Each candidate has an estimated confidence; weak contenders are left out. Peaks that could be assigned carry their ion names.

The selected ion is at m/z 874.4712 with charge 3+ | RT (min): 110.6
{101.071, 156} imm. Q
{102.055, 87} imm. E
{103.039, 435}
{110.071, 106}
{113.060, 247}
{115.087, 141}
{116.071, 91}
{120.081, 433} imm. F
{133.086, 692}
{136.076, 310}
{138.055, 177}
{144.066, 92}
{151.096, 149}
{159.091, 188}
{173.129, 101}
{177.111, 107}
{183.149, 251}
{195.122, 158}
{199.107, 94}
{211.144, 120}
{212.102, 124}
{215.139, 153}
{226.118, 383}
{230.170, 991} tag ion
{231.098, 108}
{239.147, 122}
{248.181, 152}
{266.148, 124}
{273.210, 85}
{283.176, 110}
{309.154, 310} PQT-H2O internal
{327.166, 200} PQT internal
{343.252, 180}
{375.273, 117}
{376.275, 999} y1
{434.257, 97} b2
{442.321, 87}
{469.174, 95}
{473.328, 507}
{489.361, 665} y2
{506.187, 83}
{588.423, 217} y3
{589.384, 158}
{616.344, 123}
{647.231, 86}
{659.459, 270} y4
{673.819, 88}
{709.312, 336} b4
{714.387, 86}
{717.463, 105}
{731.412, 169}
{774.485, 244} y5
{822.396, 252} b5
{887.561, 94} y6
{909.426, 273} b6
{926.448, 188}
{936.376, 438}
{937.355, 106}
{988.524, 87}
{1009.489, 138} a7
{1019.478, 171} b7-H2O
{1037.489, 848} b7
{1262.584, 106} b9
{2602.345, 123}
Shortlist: {"(tmt)-GFC(cam)DLSQPQTLEELDAVLK(tmt)": "firm"}
Elemental formula: C110[13C]8H191N25[15N]2O37S; Matched intensity: 47%; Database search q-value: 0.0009; From protein: Lactoperoxidase (LPO, F7C3Z3); Protein positions: 570-588; Order not fixed by the main ion series: G1-F2, C3-D4, P8-Q9, T10-E13

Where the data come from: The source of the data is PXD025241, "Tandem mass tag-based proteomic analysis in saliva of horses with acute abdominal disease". Sample organism: Equus caballus. The study asks how the salivary proteome of horses changes with acute abdominal disease, to find possible biomarkers. Saliva from diseased horses and healthy horses was labelled with TMT 6-plex and run in multiplexed sets, each containing a pooled internal standard. The sample: material: saliva; mixed conditions: acute abdominal disease and healthy horses with pooled internal standard. Digestion was done with trypsin. Instrument used: Q Exactive Plus.